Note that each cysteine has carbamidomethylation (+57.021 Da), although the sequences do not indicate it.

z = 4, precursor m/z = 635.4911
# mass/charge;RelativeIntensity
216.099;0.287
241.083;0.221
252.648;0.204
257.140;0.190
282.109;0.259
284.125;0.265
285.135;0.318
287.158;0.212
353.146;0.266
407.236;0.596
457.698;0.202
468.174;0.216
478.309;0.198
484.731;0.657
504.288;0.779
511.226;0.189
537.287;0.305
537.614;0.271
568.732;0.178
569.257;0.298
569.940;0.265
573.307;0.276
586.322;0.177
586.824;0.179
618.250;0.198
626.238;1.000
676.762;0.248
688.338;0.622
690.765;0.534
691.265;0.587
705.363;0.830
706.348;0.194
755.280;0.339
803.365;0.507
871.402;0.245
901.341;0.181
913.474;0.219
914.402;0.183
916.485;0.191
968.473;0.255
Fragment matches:
407.236 → y3
504.288 → y4
252.648 → y4(2+)
901.341 → y7
285.135 → b2
568.732 → b9(2+)
690.765 → b11(2+)
573.307 → y5-H3PO4
287.158 → y5-H3PO4(2+)
688.338 → y6-H3PO4
803.365 → y7-H3PO4
257.140 → a2
691.265 → b11(2+) iso1
Matches:
#1 HFFHHADEDDEEEDDS(ph)PPER(+6) (0.99)
Mods: phosphorylation on S16 and a heavy SILAC label on R20; Monoisotopic mass: 2537.9340 Da; Mass error: +0.5 ppm; Matched intensity: 39%; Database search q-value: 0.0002; Protein: Inositol hexakisphosphate and diphosphoinositol-pentakisphosphate kinase 2 (PPIP5K2, O43314); Residues: 23-42; Order not shown by the fragments: H1-F2, F3-D9, D10-E11, D14-S16, P18-R20

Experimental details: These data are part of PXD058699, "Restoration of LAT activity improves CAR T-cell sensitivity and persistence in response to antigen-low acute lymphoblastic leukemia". The sample was prepared from Homo sapiens. Sample details: strain: Jurkat (CD22BBz CAR clone) co-incubated with NALM6; material: cells; time: 15 min co-incubation; extract: phosphopeptides (TiO2 and Fe-NTA enrichment); fraction: high pH fraction 6. Proteolysis was carried out with trypsin. Fragment spectra were generated by HCD and measured on Q Exactive HF-X.